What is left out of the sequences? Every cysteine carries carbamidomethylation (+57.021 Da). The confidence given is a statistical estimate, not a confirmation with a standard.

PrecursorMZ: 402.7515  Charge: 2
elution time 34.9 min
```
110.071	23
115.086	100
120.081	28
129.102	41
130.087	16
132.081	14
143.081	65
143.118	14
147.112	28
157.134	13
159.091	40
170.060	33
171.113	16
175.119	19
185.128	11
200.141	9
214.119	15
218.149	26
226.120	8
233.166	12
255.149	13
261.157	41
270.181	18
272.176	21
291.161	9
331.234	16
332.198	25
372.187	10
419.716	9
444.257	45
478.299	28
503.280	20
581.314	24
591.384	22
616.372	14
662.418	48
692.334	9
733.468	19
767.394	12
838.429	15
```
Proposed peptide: AAALFIAK
Conf.: 0.99
Chemical formula: C39H65N9O9
Mass error: -2.6 ppm
Explained intensity: 57%
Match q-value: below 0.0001
Order not fixed by the main ion series: none
Annotated peaks: 115.09 a2 | 120.08 imm(F) | 129.10 y1-H2O | 130.09 y1-NH3 | 143.08 b2 | 147.11 y1 | 157.13 internal AL-CO | 185.13 internal AL | 214.12 b3 | 218.15 y2 | 233.17 internal LF-CO | 261.16 internal LF | 331.23 y3 | 332.20 internal ALF | 478.30 y4 | 591.38 y5 | 662.42 y6
Looks chimeric with: VGIVAWHPTAR (3+, m/z 402.90): 175.12 y1 | 270.18 b3 | 444.26 y4 | 581.31 y5 | 767.39 y6 | 838.43 y7

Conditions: The study's record names Homo sapiens and Mus musculus. Experimental condition: strain: C57BL/6; material: cerebellum; genotype: Sacs knockout; extract: whole tissue lysate (8 M urea); method: Orbitrap Exploris 480. Proteins were digested with trypsin. Fragment ions were generated by HCD.